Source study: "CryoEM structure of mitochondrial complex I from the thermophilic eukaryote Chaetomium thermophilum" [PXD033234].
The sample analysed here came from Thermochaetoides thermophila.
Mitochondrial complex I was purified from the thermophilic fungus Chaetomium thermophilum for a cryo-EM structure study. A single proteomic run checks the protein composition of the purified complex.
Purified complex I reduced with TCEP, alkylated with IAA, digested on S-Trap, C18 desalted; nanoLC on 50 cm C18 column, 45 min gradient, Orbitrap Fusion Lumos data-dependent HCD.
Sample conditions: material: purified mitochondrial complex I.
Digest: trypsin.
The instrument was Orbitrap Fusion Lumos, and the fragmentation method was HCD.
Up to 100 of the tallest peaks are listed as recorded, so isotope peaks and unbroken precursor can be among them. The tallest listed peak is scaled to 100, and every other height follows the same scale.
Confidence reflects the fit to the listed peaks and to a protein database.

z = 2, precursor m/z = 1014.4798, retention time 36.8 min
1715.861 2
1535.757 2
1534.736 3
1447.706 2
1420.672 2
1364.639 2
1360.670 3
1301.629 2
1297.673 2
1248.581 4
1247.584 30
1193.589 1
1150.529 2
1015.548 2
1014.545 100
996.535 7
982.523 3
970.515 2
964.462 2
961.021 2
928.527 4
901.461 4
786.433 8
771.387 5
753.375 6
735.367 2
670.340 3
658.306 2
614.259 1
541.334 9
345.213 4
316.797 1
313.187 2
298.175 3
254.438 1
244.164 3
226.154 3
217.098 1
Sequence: STSAFSSLPADNAESLSTSR
Reliability: high
Theoretical neutral mass: 2026.9443 Da; Mass error: +0.3 ppm; Intensity explained: 21%; Bond coverage: 6 of 19; Organism: Chaetomium thermophilum; Observed mass: 2026.945 Da
Fragment assignments: SLP internal = 298.175, y9+ = 964.462, y11+ = 1150.529, y12+ = 1247.584, y12+ M+1 = 1248.581, y13+ = 1360.670, y14+ = 1447.706, y15+ = 1534.736